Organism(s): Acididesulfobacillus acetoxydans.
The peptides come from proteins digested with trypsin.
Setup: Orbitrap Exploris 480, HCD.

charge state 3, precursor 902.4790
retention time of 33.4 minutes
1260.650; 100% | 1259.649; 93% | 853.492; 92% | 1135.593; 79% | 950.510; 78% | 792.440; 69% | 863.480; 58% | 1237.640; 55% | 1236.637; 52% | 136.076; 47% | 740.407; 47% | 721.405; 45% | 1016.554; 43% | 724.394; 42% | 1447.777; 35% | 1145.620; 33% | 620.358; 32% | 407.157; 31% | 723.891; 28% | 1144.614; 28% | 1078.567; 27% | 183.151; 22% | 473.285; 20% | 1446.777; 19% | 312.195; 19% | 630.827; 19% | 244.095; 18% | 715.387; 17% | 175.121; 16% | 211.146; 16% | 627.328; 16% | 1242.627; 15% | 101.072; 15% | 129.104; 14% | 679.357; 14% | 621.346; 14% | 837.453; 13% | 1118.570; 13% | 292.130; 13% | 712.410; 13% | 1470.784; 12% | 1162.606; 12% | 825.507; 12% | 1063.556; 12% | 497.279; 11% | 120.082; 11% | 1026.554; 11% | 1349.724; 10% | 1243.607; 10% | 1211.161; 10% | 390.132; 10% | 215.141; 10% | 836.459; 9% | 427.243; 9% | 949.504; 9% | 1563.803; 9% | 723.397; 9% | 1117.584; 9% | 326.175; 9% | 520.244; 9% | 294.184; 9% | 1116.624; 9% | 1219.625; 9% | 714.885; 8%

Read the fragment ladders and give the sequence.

The uncharged mass of the precursor at m/z 902.4790 (3+) is 2704.415 Da.

The y-ion series, read from the C-terminus, with a start of 19.018 (water plus a proton):
y1 175.121: +156.103 = R
y(n) 473.285: +298.164 = residues not identified by this step
y(n) 620.358: +147.073 = F
y(n) 721.405: +101.047 = T
y(n) 792.440: +71.035 = A
y(n) 863.480: +71.040 = A
y(n) 950.510: +87.030 = S
y(n) 1078.567: +128.057 = Q
y(n) 1135.593: +57.026 = G
y(n) 1236.637: +101.044 = T
y(n) 1349.724: +113.087 = L/I
y(n) 1446.777: +97.053 = P
MH+ minus the last y ion: 1258.65 = residues not identified by this step

Here is the b series, read from the N-terminus and starting from a proton (1.007):
b(n) 627.328: +626.321 = residues not identified by this step
b(n) 740.407: +113.079 = L/I
b(n) 853.492: +113.085 = L/I
b(n) 1016.554: +163.062 = Y
b(n) 1144.614: +128.060 = Q
b(n) 1259.649: +115.035 = D

Sequence with mass gaps: <gap 626.321>LLYQDPLTGQSAATF<gap 298.164>R. Leu and Ile weigh the same, so both are written L.

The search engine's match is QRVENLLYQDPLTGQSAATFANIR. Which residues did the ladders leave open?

- QRVEN: calculated 626.314, observed 626.321
- ANI: calculated 298.164, observed 298.164
Total: 2704.393 Da calculated, 2704.415 Da from the precursor.

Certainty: 99%
Fragment annotation:
m/z 1260.650: b10 isotope
m/z 1259.649: b10
m/z 853.492: b7
m/z 1135.593: y11
m/z 950.510: y9
m/z 792.440: y7
m/z 863.480: y8
m/z 1237.640: y12 isotope
m/z 1236.637: y12
m/z 136.076: immonium Y
m/z 740.407: b6
m/z 721.405: y6
m/z 1016.554: b8
m/z 724.394: y14++ isotope
m/z 1145.620: b9 isotope
m/z 620.358: y5
m/z 407.157: internal-YQD
m/z 723.891: y14++
m/z 1144.614: b9
m/z 1078.567: y10
m/z 183.151: internal-PL-CO
m/z 473.285: y4
m/z 1446.777: y14
m/z 312.195: internal-PLT
m/z 244.095: internal-EN
m/z 715.387: y14-NH3++
m/z 175.121: y1
m/z 211.146: internal-PL
m/z 627.328: b5
m/z 1242.627: b10-NH3
m/z 101.072: a1
m/z 1118.570: y11-NH3
m/z 292.130: internal-YQ
m/z 712.410: a6
m/z 120.082: immonium F
m/z 1349.724: y13
m/z 215.141: internal-LT
m/z 836.459: b7-NH3
m/z 1117.584: y11-H2O
m/z 326.175: internal-DPL
m/z 520.244: internal-LYQD
m/z 294.184: internal-PLT-H2O
m/z 1116.624: a9
m/z 1219.625: y12-NH3
m/z 714.885: y14-H2O++